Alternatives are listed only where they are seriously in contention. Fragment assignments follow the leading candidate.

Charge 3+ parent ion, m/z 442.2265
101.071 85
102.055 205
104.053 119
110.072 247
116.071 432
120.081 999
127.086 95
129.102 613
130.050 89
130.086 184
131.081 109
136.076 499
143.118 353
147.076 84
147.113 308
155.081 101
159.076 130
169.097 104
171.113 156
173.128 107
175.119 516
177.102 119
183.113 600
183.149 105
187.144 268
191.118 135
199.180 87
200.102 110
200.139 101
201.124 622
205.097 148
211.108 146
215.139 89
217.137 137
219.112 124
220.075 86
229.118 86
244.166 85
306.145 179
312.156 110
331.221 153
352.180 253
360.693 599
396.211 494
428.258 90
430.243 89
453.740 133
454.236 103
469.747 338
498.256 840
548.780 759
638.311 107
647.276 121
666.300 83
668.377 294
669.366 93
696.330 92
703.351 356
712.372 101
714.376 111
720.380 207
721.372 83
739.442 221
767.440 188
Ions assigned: 175.12 y1 +R, 331.22 y2 +R, 720.38 y5 +PYE, 360.69 y5^2, 396.21 y6^2 +A, 469.75 y7^2 +F, 498.26 y8^2 +G, 548.78 y9^2 +T, 229.12 b2 +EV, 703.35 y5-NH3, 352.18 y5-NH3^2, 211.11 b2-H2O, 312.16 b3-H2O, 102.06 a1, 201.12 a2, 131.08 int TG-CO, 159.08 int TG, 169.10 int AP, 177.10 int GF-CO, 191.12 int FA-CO, 205.10 int GF, 219.11 int FA, 306.15 int TGF, 120.08 F immonium, 136.08 Y immonium
Proposed sequence: EVTGFAPYERR - 0.99
Chemical formula: C59H89N17O18
Theoretical neutral mass: 1323.6571 Da
Matched intensity: 56%
Backbone bonds with an ion: 7 of 10
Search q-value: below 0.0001
Protein match: Large ribosomal subunit protein eL36 (DPMN_048300, A0A9D4DAZ4)
Residues: 49-59

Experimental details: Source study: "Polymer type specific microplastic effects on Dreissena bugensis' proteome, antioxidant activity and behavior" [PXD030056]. The analysed material came from Dreissena rostriformis bugensis. Sample details: material: digestive gland. Cleavage enzyme: trypsin. The measurements were made on Q Exactive HF-X.